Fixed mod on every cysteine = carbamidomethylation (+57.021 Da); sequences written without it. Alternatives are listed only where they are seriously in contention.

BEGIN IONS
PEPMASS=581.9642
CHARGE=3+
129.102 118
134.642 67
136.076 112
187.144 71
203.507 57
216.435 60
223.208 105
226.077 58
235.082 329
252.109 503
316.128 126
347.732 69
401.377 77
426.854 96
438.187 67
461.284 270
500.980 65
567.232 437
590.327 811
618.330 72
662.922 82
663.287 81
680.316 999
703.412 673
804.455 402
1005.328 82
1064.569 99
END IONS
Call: NHWEIPYTLESARK (0.99)
Modifications: none
Mass error: -1.9 ppm
Share of listed intensity explained: 84%
From protein: Radical SAM domain protein (NVIE_007540, A0A060HP57)
Organism: Nitrososphaera viennensis
Precursor neutral mass: 1742.871 Da
Order taken from the database: N1-H2, P6-Y7, S11-K14
Peak identities:
680.316 → b5
590.327 → y5
703.412 → y6
252.109 → b2
567.232 → b4
804.455 → y7
235.082 → b2-NH3
461.284 → y4
316.128 → internal WE
129.102 → y1-H2O
136.076 → Y immonium
1064.569 → y9
663.287 → b5-NH3
438.187 → b3

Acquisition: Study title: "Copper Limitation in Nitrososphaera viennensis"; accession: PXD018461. Biological source: Nitrososphaera viennensis EN76. The digesting enzyme was trypsin. Data acquired on Q Exactive Plus. Multiply charged fragments may be listed at their singly charged m/z, since the data were charge-deconvoluted.